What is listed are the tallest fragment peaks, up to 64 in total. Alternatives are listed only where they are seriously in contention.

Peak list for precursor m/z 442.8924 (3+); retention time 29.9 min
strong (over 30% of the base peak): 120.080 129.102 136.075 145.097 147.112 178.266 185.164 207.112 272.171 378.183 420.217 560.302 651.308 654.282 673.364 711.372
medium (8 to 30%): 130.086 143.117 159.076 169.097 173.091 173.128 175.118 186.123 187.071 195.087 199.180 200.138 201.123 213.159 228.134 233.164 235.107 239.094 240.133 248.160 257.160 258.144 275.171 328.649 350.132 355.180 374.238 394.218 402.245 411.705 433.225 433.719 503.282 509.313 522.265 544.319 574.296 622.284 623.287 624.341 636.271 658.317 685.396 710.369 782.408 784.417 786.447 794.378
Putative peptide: GHSLSDGLGEVQK
Certainty: very high
Mass error: -1.6 ppm
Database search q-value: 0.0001
Precursor neutral mass: 1325.655 Da
Assigned peaks: 147.112 = y1 +K, 275.171 = y2 +Q, 374.238 = y3 +V, 503.282 = y4 +E, 560.302 = y5 +G, 195.087 = b2 +GH, 654.282 = b7, 129.102 = y1-H2O, 130.086 = y1-NH3, 257.160 = y2-H2O, 258.144 = y2-NH3, 636.271 = b7-H2O

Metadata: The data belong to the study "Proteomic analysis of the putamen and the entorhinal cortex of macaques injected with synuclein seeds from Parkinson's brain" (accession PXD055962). The sample: organism: Papio (baboon). The proteins were cleaved with trypsin. The instrument in this experiment was Orbitrap Fusion Lumos; ions were fragmented by HCD.